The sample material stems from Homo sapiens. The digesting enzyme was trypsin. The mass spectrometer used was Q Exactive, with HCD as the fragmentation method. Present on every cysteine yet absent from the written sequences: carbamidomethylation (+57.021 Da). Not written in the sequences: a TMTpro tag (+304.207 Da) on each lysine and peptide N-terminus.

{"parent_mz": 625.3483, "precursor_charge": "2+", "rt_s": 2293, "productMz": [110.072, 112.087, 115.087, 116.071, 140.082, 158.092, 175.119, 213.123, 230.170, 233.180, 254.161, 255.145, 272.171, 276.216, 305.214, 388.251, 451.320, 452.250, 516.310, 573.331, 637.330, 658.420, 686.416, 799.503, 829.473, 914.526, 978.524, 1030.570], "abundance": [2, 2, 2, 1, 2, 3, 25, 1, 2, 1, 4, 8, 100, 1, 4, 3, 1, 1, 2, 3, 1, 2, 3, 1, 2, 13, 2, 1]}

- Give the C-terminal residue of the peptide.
  That is arginine (R).

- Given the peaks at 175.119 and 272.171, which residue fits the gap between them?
  Between the peaks lies a gap of 97.052, matching proline (P), for which the residue mass is 97.053.

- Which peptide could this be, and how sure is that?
  1. M[Oxidation]QGILDPR: 0.99

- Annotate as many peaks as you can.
  m/z 112.087: imm. R-NH3
m/z 158.092: y1-NH3
m/z 175.119: y1
m/z 254.161: y2-H2O
m/z 255.145: y2-NH3
m/z 272.171: y2
m/z 305.214: intact tag
m/z 452.250: b1
m/z 516.310: b2-CH4SO
m/z 573.331: b3-CH4SO
m/z 637.330: b3
m/z 686.416: b4-CH4SO
m/z 799.503: b5-CH4SO
m/z 914.526: b6-CH4SO
m/z 978.524: b6

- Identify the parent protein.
  Gephyrin (GPHN, Q9NQX3), residues 646 to 653.

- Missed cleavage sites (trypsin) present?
  None present.

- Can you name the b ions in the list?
  b1, b3 and b6.